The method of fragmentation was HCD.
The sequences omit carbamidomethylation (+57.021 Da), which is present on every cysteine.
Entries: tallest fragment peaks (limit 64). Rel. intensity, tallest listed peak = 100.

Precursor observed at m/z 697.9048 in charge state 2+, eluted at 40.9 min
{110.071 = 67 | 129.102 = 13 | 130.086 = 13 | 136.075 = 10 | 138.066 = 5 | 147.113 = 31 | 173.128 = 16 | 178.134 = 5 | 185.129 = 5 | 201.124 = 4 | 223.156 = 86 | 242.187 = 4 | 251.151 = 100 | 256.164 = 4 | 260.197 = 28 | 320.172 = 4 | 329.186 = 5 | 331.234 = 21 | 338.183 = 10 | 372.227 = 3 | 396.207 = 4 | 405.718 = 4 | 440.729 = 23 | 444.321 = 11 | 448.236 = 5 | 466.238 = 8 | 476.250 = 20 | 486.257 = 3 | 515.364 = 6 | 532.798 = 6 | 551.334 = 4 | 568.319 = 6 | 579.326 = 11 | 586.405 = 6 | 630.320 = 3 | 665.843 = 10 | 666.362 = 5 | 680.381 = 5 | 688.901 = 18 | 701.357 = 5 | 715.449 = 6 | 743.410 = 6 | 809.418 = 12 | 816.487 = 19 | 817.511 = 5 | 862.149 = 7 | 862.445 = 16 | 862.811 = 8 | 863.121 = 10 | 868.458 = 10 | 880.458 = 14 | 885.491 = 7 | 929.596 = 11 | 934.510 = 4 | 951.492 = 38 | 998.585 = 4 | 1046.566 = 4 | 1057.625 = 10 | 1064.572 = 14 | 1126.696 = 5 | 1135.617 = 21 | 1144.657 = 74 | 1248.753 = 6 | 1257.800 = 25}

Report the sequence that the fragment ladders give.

The neutral mass calculated from the precursor m/z 697.9048 and charge 2+ is 1393.795 Da.

From the C-terminus, the y series, with water plus one proton (19.018) as its origin:
y1 147.113: +128.095 = K
y2 260.197: +113.084 = L/I
y3 331.234: +71.037 = A
y4 444.321: +113.087 = L/I
y5 515.364: +71.043 = A
y7 715.449: +200.085 = possibly A + E
y8 816.487: +101.038 = T
y10 1057.625: +241.138 = possibly L/I + Q
y11 1144.657: +87.032 = S
From the end of the y ladder to the whole peptide (MH+): 250.15 = possibly H + L/I

b fragments, read from the N-terminus, starting with one proton (1.007):
b2 251.151: +250.144 = possibly H + L/I
b3 338.183: +87.032 = S
b4 466.238: +128.055 = Q
b5 579.326: +113.088 = L/I
b6 680.381: +101.055 = T
b7 809.418: +129.037 = E
b8 880.458: +71.040 = A
b9 951.492: +71.034 = A
b10 1064.572: +113.080 = L/I
b11 1135.617: +71.045 = A
Step from the final b ion to the whole peptide (MH+ - H2O): 241.17 = possibly K + L/I

Putting the steps together: [250.144]SQLTEAALALK. This is not a full sequence. I and L are not distinguished.

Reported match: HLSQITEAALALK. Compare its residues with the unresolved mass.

Gap 250.144 -> HL (250.143)
The whole peptide comes to 1393.793 Da, against 1393.795 measured.

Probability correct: 0.99
Assigned peaks:
imm(H): 110.071
y1-H2O: 129.102
y1-NH3: 130.086
y1: 147.113
int(LS-CO): 173.128
int(AL): 185.129
int(LS): 201.124
a2: 223.156
y2-H2O: 242.187
b2: 251.151
int(AAL): 256.164
y2: 260.197
b3-H2O: 320.172
int(LSQ): 329.186
y3: 331.234
b3: 338.183
b7-H2O++: 396.207
b8++: 440.729
y4: 444.321
b4-H2O: 448.236
b4: 466.238
b9++: 476.250
y5: 515.364
b10++: 532.798
a5: 551.334
b11++: 568.319
b5: 579.326
b6: 680.381
precursor-H2O++: 688.901
y7: 715.449
b7: 809.418
y8: 816.487
b8-H2O: 862.445
b8: 880.458
b9: 951.492
b10-H2O: 1046.566
y10: 1057.625
b10: 1064.572
b11: 1135.617
y11: 1144.657